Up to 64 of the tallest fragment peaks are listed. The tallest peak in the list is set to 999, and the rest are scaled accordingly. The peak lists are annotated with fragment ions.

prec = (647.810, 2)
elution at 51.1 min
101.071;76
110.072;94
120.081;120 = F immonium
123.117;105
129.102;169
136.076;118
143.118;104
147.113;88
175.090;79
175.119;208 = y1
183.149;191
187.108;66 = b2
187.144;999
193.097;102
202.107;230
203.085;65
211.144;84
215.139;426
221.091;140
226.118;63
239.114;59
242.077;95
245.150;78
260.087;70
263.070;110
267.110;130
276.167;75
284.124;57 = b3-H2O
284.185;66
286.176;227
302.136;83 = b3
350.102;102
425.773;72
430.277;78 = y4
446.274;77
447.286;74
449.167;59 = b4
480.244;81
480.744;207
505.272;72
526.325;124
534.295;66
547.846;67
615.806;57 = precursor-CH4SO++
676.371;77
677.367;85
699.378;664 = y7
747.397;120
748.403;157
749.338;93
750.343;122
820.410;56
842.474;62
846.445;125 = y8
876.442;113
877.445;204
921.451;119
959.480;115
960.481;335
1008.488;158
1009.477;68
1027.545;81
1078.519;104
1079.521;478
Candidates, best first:
  VSDM(+15.99)FPGDAIAR - 99%
Formula: C55H87N15O19S
Calculated monoisotopic mass: 1293.6023 Da
Cleavages seen: 6 of 11
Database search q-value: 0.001
Organism: Ectocarpus siliculosus
Measured neutral mass: 1293.605 Da
Residues whose order the peaks leave open: V1-S2, P6-D8, A9-A11
Apparently also in the isolation window: TIAMEATEGLTR [z=2] - 215.139 is b2 | 276.167 is y2 | 286.176 is b3 | 446.274 is y4 | 747.397 is y7 | 876.442 is y8 | 1078.519 is y10

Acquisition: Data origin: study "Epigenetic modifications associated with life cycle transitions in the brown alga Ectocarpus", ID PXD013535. Sample origin: Ectocarpus siliculosus. Proteolysis: trypsin. Acquisition: HCD on Q Exactive HF-X.